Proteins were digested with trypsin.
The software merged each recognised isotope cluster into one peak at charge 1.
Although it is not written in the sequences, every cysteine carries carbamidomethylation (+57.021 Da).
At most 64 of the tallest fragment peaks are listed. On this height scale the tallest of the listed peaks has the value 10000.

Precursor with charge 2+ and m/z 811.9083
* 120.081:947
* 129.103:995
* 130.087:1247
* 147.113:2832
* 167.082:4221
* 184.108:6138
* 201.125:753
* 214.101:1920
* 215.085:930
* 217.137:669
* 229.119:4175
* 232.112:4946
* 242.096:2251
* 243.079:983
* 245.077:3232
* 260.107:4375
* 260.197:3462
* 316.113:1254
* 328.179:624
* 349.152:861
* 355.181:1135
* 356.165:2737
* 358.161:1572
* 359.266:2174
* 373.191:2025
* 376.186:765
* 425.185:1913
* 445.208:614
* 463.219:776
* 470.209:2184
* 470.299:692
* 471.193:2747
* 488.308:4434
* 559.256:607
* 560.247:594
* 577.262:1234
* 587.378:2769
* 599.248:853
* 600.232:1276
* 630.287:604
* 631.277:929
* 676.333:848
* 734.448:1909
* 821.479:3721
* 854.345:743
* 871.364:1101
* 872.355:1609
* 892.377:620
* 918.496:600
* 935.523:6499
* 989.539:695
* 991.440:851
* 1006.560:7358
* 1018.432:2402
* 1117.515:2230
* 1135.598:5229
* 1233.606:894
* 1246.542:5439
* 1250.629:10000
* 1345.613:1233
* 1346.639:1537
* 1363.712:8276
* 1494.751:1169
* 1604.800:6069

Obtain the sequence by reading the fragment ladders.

The precursor m/z of 811.9083 at charge 2+ translates to a neutral mass of 1621.802 Da.

Start at 19.018 (water plus a proton) and follow the y series from the C-terminus:
y1 147.113: +128.095 = K
y2 260.197: +113.084 = L/I
y3 359.266: +99.069 = V
y4 488.308: +129.042 = E
y5 587.378: +99.070 = V
y6 734.448: +147.070 = F
y7 821.479: +87.031 = S
y8 935.523: +114.044 = N
y9 1006.560: +71.037 = A
y10 1135.598: +129.038 = E
y11 1250.629: +115.031 = D
y12 1363.712: +113.083 = L/I
y13 1494.751: +131.039 = M
Remainder from the last y ion to MH+: 128.06 = Q

Reading from the N-terminal end, the b series starts at a proton (1.007):
b2 260.107: +259.100 = a mass that would fit C(+57.02) + V, or M + Q
b3 373.191: +113.084 = L/I

Record: peptide QMLDEANSFVEVIK, matched; mass 1621.802 Da, calculated. Note that the steps do not separate L from I.

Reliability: very strong
Assigned peaks:
m/z 1250.629: y11
m/z 1363.712: y12
m/z 1006.560: y9
m/z 935.523: y8
m/z 1246.542: b11-18
m/z 1135.598: y10
m/z 232.112: a2
m/z 488.308: y4
m/z 260.107: b2
m/z 229.119: int. LD
m/z 821.479: y7
m/z 260.197: y2
m/z 245.077: int. DE
m/z 147.113: y1
m/z 587.378: y5
m/z 471.193: b4-17
m/z 356.165: b3-17
m/z 1018.432: b9-18
m/z 242.096: b2-18
m/z 470.209: b4-18
m/z 359.266: y3
m/z 373.191: b3
m/z 734.448: y6
m/z 872.355: b8-17
m/z 358.161: int. LDE
m/z 600.232: b5-17
m/z 316.113: int. DEA
m/z 130.087: y1-17
m/z 1345.613: b12-18
m/z 1494.751: y13
m/z 355.181: b3-18
m/z 871.364: b8-18
m/z 129.103: y1-18
m/z 243.079: b2-17
m/z 120.081: imm(F)
m/z 1233.606: y11-17
m/z 349.152: int. NSF
m/z 599.248: b5-18
m/z 463.219: int. SFVE
m/z 376.186: int. FVE
m/z 201.125: int. LD-28
m/z 989.539: y9-17
m/z 470.299: y4-18
m/z 918.496: y8-17